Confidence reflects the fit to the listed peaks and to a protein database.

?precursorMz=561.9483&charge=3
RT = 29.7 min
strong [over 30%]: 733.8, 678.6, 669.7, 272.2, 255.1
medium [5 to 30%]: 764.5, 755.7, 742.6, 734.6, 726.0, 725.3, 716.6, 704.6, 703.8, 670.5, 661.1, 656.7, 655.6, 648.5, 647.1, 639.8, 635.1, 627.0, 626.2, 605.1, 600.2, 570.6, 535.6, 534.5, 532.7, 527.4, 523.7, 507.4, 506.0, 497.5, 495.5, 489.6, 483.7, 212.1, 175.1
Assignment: [Formyl]-TAQSEETRVWHRR (0.80); alternatively T[Formyl]AQSEETRVWHRR (0.05); alternatively another sequence or form (0.15)
Positional isomers that this scan does not fully resolve.
Matched peaks for the first candidate: 175.1 y1 | 495.5 y11^3 | 506.0 y7^2 | 527.4 b5-H2O | 570.6 y8^2 | 635.1 y9^2 | 678.6 y10^2 | 742.6 y11^2 | 755.7 b12^2

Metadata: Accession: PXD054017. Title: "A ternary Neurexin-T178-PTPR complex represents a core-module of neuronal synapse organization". Species in the dataset: Mus musculus and Rattus norvegicus. Conditions of this sample: material: brain membrane fraction; treatment: affinity purification with anti-RTN4R; method: Orbitrap Elite, CID top10. For digestion, trypsin was used. Fragments were measured at unit resolution, so match them within 0.5 m/z.